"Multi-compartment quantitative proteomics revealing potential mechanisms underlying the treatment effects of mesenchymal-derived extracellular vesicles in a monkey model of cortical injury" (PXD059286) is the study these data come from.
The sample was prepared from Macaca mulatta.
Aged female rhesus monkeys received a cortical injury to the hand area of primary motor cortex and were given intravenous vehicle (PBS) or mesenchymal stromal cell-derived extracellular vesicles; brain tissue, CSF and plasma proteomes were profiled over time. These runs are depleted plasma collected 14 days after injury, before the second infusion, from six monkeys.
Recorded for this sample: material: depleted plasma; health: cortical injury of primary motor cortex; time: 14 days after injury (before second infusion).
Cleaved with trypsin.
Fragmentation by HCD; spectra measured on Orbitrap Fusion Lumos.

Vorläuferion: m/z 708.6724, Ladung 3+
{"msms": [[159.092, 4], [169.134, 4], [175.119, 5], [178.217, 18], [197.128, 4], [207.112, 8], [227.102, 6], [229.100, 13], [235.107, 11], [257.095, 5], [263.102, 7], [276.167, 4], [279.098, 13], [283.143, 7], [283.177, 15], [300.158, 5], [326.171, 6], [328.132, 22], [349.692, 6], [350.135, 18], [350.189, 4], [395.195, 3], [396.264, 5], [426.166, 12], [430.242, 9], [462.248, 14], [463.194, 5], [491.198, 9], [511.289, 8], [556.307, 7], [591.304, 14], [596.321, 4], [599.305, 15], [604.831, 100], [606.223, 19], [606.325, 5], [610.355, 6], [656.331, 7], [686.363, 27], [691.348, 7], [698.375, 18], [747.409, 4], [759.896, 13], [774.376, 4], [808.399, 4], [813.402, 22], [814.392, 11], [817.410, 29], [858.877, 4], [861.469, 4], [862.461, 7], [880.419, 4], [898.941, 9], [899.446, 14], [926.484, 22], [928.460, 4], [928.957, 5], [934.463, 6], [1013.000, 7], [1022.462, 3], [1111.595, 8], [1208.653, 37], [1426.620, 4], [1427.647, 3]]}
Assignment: C[Pyro-carbamidomethyl]LAYDFYPGKIDVHWTR [0.75]; else other [0.25]
Measured neutral mass: 2122.995 Da
Marked peaks:
ion	m/z
immonium W	159.092
y1	175.119
int(AY-CO)	207.112
a2	229.100
int(AY)	235.107
b2	257.095
int(DF)	263.102
y2	276.167
int(YD)	279.098
int(PGK)	283.177
y4++	300.158
b3	328.132
y5++	349.692
int(AYD)	350.135
int(PGKI)	396.264
int(YDF)	426.166
y3	462.248
b4	491.198
int(PGKID)	511.289
y9++	556.307
y10-NH3++	596.321
y4	599.305
y10++	604.831
b5	606.223
int(PGKIDV)	610.355
y11++	686.363
y5	698.375
y12++	759.896
y13-H2O++	808.399
y6	813.402
y13++	817.410
y14++	898.941
y14++ iso1	899.446
y7	926.484
y15++	934.463
y9	1111.595
y10	1208.653